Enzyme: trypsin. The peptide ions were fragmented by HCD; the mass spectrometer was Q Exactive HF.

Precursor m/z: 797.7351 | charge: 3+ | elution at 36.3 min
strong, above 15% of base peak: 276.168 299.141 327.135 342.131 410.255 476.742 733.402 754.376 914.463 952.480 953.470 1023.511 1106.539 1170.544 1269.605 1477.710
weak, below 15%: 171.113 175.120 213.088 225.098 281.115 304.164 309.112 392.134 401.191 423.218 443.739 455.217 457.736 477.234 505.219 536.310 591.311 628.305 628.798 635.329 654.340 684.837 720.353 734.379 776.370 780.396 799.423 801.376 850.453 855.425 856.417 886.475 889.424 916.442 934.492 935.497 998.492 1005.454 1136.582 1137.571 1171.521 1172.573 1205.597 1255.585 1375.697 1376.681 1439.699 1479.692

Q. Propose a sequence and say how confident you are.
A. GRPVPM[Oxidation]M[Oxidation]IPDELAPTYSLDTR
Probability: 99%

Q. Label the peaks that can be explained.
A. 175.12 (y1+ +R), 276.17 (y2+ +T), 591.31 (y5+ +SLD), 754.38 (y6+ +Y), 855.43 (y7+ +T), 952.48 (y8+ +P), 476.74 (y8++), 1023.51 (y9+ +A), 1136.58 (y10+ +L), 1477.71 (y13+ +PDE), 410.26 (b4+), 654.34 (b6+ +PM[Oxidation]), 801.38 (b7+ +M[Oxidation]), 401.19 (b7++), 914.46 (b8+ +I), 457.74 (b8++), 1255.59 (b11+ +PDE), 628.31 (b11++), 684.84 (b12++ +L), 1439.70 (b13+ +A), 720.35 (b13++), 213.09 (internal-PD), 342.13 (internal-PDE), 392.13 (internal-PM[Oxidation]M[Oxidation]), 455.22 (internal-IPDE), 505.22 (internal-PM[Oxidation]M[Oxidation]I)

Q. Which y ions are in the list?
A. y1, y2, y5, y6, y7, y8, y9, y10 and y13.

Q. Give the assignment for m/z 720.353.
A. At m/z 720.353 the ion is b13++, which denotes the first 13 residues (GRPVPMMIPDELA), charge 2+.